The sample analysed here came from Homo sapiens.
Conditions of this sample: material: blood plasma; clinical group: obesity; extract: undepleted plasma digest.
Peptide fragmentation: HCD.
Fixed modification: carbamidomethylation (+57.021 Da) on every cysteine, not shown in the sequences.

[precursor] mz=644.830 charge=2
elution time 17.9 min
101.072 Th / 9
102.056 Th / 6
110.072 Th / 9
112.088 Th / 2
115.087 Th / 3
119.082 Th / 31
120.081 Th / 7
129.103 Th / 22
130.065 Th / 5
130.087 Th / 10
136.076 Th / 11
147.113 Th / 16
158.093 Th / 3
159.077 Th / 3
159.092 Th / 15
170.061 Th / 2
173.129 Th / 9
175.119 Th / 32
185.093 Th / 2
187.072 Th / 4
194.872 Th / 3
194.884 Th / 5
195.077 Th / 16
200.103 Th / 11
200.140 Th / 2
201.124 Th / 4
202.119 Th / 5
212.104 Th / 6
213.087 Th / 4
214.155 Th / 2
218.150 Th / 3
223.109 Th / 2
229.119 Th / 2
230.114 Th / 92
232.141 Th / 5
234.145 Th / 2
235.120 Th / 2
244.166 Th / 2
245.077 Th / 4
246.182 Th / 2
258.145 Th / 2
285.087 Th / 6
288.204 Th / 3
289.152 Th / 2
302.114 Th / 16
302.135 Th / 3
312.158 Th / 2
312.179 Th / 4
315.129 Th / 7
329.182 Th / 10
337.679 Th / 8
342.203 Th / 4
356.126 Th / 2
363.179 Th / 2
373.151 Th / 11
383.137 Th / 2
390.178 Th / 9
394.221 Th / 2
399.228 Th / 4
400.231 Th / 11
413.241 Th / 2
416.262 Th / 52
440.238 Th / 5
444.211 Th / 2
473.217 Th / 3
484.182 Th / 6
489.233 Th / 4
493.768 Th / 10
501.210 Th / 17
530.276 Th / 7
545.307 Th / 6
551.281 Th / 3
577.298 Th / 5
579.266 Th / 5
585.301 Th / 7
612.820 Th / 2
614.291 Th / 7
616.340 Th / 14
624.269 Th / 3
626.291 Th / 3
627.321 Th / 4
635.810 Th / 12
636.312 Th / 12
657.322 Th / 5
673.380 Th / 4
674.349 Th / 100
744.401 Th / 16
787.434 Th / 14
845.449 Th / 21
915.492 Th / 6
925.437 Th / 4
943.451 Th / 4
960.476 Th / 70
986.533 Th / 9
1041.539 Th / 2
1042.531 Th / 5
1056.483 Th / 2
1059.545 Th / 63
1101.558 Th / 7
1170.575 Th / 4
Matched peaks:
* 230.114 = b2
* 960.476 = y8
* 1059.545 = y9
* 416.262 = y3
* 175.119 = y1
* 845.449 = y7
* 744.401 = y6
* 616.340 = y5
* 636.312 = p-NH3^2+
* 200.103 = internal-QA
* 329.182 = b3
* 101.072 = imm Q
* 585.301 = y10-H2O^2+
* 530.276 = y9^2+
* 545.307 = y4
* 212.104 = b2-H2O
* 102.056 = imm E
* 202.119 = a2
* 213.087 = b2-NH3
* 1170.575 = y10-NH3
* 943.451 = y8-NH3
* 158.093 = y1-NH3
* 288.204 = y2
* 1041.539 = y9-H2O
* 444.211 = b4
* 312.158 = b3-NH3
* 112.088 = imm R-NH3
Likeliest peptide: TQVN(deam)TQAEQLR
Confidence: near certain
Also possible: none close
Molecular formula: C52H89N17O21 | Measured neutral mass: 1287.645 Da